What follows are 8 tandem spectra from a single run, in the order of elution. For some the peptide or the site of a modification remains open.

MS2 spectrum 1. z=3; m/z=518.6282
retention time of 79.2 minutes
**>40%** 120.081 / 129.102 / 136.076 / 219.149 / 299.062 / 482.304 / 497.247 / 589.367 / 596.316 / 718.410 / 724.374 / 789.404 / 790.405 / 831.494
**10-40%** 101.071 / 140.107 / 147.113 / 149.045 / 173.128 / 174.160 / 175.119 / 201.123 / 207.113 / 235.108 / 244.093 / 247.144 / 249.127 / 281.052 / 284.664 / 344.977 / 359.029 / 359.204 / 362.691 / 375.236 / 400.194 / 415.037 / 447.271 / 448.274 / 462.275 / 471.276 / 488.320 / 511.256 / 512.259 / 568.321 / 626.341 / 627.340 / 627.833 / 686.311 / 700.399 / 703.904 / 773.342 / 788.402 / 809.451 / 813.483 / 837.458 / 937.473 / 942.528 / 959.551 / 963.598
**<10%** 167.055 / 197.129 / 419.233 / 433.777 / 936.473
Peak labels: 433.777 -> y7²⁺, 963.598 -> y8 +P, 482.304 -> y8²⁺, 703.904 -> y12²⁺, 235.108 -> b2 +FS, 207.113 -> a2, 101.071 -> imm(Q), 120.081 -> imm(F)
Candidate sequences:
- FSLQDPPNKKPK(prop)V	25%
- FSLQDPPNKK(prop)PKV	5%
- FSLQDPPNK(prop)KPKV	5%
Positional isomers that this scan does not fully resolve.

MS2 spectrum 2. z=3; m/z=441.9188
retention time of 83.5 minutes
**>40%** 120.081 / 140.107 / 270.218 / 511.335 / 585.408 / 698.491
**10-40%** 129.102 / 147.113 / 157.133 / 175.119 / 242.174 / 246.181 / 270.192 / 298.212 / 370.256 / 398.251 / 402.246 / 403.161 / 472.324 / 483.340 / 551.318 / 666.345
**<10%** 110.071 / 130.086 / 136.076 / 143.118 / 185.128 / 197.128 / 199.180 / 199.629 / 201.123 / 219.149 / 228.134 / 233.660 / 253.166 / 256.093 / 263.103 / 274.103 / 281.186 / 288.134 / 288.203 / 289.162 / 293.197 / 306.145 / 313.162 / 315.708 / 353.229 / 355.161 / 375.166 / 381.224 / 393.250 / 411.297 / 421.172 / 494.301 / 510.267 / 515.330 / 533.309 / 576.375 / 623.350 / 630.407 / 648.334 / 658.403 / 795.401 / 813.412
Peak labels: 147.113 -> y1 +K, 246.181 -> y2 +V, 393.250 -> y3 +F, 197.128 -> y3²⁺, 494.301 -> y4 +T, 551.318 -> y5 +G, 666.345 -> y6 +N(deam), 813.412 -> y7 +F, 270.192 -> b2 +LR, 398.251 -> b3 +Q, 199.629 -> b3²⁺, 511.335 -> b4 +I, 658.403 -> b5 +F, 129.102 -> y1-H2O, 130.086 -> y1-NH3, 533.309 -> y5-H2O, 648.334 -> y6-H2O, 795.401 -> y7-H2O, 253.166 -> b2-NH3, 381.224 -> b3-NH3, 370.256 -> a3, 483.340 -> a4, 630.407 -> a5, 256.093 -> N(deam)GT-H2O internal, 274.103 -> N(deam)GT internal, 288.134 -> GTF-H2O internal, 306.145 -> GTF internal, 421.172 -> FN(deam)GT internal, 120.081 -> imm(F)
Candidate sequences:
- LRQIFN(deam)GTFVK	99%

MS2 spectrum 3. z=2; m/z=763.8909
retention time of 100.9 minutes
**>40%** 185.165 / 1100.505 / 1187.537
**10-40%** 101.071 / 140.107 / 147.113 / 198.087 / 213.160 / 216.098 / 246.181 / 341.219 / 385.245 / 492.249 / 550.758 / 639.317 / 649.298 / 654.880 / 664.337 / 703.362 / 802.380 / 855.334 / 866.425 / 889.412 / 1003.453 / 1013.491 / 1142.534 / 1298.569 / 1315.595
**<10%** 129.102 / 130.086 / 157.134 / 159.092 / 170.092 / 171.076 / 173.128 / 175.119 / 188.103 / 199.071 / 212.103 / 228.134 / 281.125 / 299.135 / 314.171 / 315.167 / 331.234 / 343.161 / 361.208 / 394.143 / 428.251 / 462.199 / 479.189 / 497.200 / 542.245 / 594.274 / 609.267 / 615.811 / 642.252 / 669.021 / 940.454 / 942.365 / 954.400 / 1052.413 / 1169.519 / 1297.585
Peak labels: 147.113 -> y1 +K, 331.234 -> y2 +K(prop), 703.362 -> y6, 866.425 -> y7 +Y, 1013.491 -> y8 +F, 1142.534 -> y9 +E, 385.245 -> b3 +SLK(prop), 129.102 -> y1-H2O, 130.086 -> y1-NH3, 173.128 -> a2
Candidate sequences:
- SLK(prop)EFYGEDAK(prop)K	40%

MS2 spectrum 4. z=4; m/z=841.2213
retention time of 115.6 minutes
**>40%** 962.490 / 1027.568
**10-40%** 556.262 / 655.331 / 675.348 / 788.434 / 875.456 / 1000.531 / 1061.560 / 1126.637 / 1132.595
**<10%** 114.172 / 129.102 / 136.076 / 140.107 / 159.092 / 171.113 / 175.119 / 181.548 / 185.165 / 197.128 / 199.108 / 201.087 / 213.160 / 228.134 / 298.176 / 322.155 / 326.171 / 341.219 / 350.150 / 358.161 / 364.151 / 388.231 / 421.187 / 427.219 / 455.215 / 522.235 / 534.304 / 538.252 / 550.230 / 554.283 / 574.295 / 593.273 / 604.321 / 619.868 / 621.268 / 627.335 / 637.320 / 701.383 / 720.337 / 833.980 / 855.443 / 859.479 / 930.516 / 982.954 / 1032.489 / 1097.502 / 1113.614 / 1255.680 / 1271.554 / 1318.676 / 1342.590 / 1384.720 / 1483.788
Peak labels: 701.383 -> y6, 1000.531 -> y9 +PTT, 1113.614 -> y10 +L, 171.113 -> b2 +IG, 619.868 -> b11²⁺, 833.980 -> b15²⁺, 129.102 -> y1-H2O
Candidate sequences:
- IGPK(prop)KPLPDHVSIVEPKDEILPTTPISEQK	20%
- IGPKK(prop)PLPDHVSIVEPKDEILPTTPISEQK	15%
Positional isomers that this scan does not fully resolve.

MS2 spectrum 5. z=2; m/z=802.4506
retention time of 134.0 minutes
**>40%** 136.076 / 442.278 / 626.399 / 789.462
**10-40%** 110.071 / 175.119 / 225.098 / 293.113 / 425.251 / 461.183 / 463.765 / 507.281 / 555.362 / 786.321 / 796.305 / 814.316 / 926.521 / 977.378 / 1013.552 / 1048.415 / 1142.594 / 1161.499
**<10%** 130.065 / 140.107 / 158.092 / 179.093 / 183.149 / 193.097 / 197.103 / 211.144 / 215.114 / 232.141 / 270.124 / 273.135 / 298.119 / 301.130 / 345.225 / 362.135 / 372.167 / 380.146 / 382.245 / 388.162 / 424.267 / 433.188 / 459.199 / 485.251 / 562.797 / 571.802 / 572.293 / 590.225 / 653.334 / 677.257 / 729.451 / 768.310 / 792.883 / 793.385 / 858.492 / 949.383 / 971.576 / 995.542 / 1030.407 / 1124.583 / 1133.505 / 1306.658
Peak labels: 729.451 -> y6, 858.492 -> y7 +E, 971.576 -> y8 +L, 193.097 -> a2, 136.076 -> imm(Y)
Candidate sequences:
- GYLDK(prop)LEPSKITK(prop)	35%

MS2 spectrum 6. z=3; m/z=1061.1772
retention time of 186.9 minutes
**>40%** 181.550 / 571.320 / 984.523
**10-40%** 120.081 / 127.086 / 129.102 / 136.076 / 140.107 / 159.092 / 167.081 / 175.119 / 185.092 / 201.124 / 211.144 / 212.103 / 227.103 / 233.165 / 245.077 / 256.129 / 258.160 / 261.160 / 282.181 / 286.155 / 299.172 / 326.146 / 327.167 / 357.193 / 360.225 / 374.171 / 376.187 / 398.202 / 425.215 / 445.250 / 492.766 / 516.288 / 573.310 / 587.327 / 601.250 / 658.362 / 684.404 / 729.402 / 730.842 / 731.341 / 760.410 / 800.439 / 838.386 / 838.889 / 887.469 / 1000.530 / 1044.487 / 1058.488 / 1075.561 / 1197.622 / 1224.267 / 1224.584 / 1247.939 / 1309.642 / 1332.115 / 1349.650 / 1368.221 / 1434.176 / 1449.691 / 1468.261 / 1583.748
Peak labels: 360.225 -> y3 +NVK, 571.320 -> y5 +PN, 684.404 -> y6 +I, 601.250 -> b5, 1058.488 -> b9, 129.102 -> y1-H2O, 201.124 -> a2, 120.081 -> imm(F), 136.076 -> imm(Y), 159.092 -> imm(W)
Candidate sequences:
- EVDEQMLNVQN(deam)K(prop)NSSYFVEWIPNNVK	15%
- EVDEQMLNVQNK(prop)N(deam)SSYFVEWIPNNVK	15%

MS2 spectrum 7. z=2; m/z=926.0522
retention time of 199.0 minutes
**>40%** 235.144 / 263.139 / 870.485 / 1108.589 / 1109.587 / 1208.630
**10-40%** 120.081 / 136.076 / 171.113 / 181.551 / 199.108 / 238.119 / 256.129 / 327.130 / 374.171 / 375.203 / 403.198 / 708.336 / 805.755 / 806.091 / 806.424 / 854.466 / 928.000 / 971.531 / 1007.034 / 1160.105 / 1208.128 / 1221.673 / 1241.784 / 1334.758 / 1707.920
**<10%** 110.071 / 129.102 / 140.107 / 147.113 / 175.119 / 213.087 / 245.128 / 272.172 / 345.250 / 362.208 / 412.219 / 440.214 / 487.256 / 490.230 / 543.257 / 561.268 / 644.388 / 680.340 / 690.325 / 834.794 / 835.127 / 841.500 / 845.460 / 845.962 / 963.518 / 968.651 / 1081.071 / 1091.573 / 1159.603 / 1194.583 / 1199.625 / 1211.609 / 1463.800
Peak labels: 147.113 -> y1 +K, 345.250 -> y3 +VV, 968.651 -> y8, 1241.784 -> y11 +SSV, 171.113 -> b2 +GL, 129.102 -> y1-H2O
Candidate sequences:
- GLPDNISSVLNK(prop)LVVVK	35%

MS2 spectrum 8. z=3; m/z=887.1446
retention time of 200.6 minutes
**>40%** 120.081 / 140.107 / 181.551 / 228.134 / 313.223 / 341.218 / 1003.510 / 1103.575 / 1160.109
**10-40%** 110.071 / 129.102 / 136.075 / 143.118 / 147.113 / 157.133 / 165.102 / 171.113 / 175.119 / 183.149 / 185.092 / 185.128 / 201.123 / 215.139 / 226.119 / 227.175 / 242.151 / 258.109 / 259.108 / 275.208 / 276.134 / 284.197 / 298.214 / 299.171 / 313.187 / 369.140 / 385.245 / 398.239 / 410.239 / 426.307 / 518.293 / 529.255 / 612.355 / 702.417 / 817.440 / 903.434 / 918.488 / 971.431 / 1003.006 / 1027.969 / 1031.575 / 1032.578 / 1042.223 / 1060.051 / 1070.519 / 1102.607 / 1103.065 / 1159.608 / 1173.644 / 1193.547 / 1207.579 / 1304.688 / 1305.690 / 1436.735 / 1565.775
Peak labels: 147.113 -> y1 +K, 275.208 -> y2 +K, 518.293 -> y4 +QD, 702.417 -> y6 +AI, 817.440 -> y7 +D, 918.488 -> y8 +T, 1031.575 -> y9 +L, 1102.607 -> y10 +A, 1173.644 -> y11 +A, 1304.688 -> y12 +M, 1003.510 -> y17²⁺, 1060.051 -> y18²⁺ +L, 1103.575 -> y19²⁺ +S, 1160.109 -> y20²⁺ +L, 171.113 -> b2 +GL, 228.134 -> b3 +G, 341.218 -> b4 +I, 129.102 -> y1-H2O, 143.118 -> a2, 313.223 -> a4, 284.197 -> LGI internal, 313.187 -> AIQ internal, 1305.690 -> y12 13C
Candidate sequences:
- GLGILSLK(cam)QQEMMAALTDAIQDKK	50%
- GLGILSLKQQEM(cam)MAALTDAIQDKK	15%
- GLGILSLKQQE(cam)MMAALTDAIQDKK	5%
Positional isomers that this scan does not fully resolve.

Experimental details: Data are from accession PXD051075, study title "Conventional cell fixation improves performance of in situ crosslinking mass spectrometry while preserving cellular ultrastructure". Species in the dataset: Escherichia coli and Homo sapiens. The study tests whether pre-fixing cells with 4% formaldehyde, optionally followed by Triton X-100 permeabilization, preserves cell structure and improves in situ protein labeling and crosslinking for crosslinking mass spectrometry. These runs are monovalent NHS-ester labeling experiments in A549 lung carcinoma cells, comparing live cells with formaldehyde-fixed and fixed plus permeabilized cells, to measure the percent of the proteome labeled. Conditions of this sample: strain: A549; material: cells; treatment: no fixation; dose: 1 mM labeling reagent; time: 30 min labeling; medium: Ham's F-12K with 10% FBS. Enzyme used for proteolysis: trypsin. Fragment spectra were generated by HCD and measured on Orbitrap Eclipse.